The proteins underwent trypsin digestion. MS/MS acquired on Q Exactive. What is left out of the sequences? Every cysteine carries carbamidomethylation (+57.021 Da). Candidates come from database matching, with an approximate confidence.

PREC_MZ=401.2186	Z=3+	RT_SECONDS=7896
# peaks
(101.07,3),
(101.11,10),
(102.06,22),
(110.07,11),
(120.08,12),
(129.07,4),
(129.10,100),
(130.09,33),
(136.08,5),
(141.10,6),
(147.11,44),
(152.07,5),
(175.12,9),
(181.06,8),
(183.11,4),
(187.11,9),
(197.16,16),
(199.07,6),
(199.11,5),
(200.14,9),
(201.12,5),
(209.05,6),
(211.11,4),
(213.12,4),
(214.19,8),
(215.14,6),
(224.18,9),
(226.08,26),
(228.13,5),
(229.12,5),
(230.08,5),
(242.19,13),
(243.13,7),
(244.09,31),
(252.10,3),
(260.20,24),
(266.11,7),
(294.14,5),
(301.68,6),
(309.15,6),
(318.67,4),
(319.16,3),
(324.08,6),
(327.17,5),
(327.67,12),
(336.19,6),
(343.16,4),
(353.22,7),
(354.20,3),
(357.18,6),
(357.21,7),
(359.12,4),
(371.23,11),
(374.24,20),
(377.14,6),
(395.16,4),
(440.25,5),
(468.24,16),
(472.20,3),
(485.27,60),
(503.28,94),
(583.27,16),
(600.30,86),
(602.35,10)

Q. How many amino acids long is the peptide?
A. 10 residues.

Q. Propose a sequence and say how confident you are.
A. KIENDVENLK
How sure: 99%

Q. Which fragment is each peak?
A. 101.11 = a1; 102.06 = E immonium; 129.10 = y1-18; 130.09 = y1-17; 147.11 = y1; 200.14 = internal NL-28; 201.12 = internal VE-28; 211.11 = internal VE-18; 214.19 = a2; 215.14 = internal IE-28; 224.18 = b2-18; 226.08 = internal EN-18; 228.13 = internal NL; 229.12 = internal VE; 230.08 = internal ND; 242.19 = b2; 243.13 = internal IE; 244.09 = internal EN; 260.20 = y2; 301.68 = y5(2+); 343.16 = internal VEN; 353.22 = b3-18; 354.20 = b3-17; 357.18 = internal IEN; 357.21 = y3-17; 359.12 = internal END; 371.23 = b3; 374.24 = y3; 468.24 = b4-17; 472.20 = internal IEND; 485.27 = b4; 503.28 = y4; 583.27 = b5-17; 600.30 = b5; 602.35 = y5